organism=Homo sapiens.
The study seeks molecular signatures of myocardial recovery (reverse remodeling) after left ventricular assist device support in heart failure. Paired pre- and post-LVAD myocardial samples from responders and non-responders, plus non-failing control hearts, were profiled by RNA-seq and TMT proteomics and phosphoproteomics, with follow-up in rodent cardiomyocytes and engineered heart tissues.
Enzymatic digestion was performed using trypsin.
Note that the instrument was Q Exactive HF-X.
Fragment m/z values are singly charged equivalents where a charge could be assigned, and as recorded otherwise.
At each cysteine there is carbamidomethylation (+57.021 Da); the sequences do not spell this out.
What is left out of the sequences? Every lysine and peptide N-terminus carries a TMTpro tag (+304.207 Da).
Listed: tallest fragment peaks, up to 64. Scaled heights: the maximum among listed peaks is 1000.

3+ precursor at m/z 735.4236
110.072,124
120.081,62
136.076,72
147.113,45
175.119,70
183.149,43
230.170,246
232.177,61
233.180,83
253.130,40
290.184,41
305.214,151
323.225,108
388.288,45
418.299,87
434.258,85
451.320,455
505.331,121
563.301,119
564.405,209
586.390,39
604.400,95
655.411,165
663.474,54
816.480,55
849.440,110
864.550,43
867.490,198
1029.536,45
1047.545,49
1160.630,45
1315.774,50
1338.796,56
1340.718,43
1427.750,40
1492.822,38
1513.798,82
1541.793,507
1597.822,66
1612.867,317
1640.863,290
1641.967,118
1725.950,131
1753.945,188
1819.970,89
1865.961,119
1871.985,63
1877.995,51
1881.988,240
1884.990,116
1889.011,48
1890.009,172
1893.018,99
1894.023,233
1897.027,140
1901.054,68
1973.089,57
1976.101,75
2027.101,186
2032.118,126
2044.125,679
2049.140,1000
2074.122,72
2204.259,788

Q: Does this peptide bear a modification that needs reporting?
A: None to report.

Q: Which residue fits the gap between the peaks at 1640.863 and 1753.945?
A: Spacing 113.082 -> leucine or isoleucine (L/I), residue mass 113.084.

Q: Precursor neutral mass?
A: 2203.249 Da; that is (m/z − 1.00728) times 3.

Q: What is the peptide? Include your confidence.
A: EEFRPTIYSNVIK - 0.99

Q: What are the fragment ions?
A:
precursor: 2204.26
b10: 1541.79
y1: 451.32
a11: 1612.87
b11: 1640.86
y2: 564.41
b12: 1753.95
cleaved tag: 305.21
a12: 1725.95
b2: 563.30
y11: 1641.97
b4-NH3: 849.44
b1: 434.26
a10: 1513.80
Y immonium: 136.08
F immonium: 120.08
y9: 1338.80
y3: 663.47
b6-NH3: 1047.55
b7-NH3: 1160.63
b8: 1340.72
y5: 864.55
b9: 1427.75

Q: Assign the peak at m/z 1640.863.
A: m/z 1640.863 is due to b11, that is, the first 11 residues (EEFRPTIYSNV), charge 1+.

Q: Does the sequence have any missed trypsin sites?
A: Zero missed sites.

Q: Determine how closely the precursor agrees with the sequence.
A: The mass error is -0.4 ppm, as the calculated m/z is 735.4239.

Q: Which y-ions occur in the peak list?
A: y1, y2, y3, y5, y9 and y11.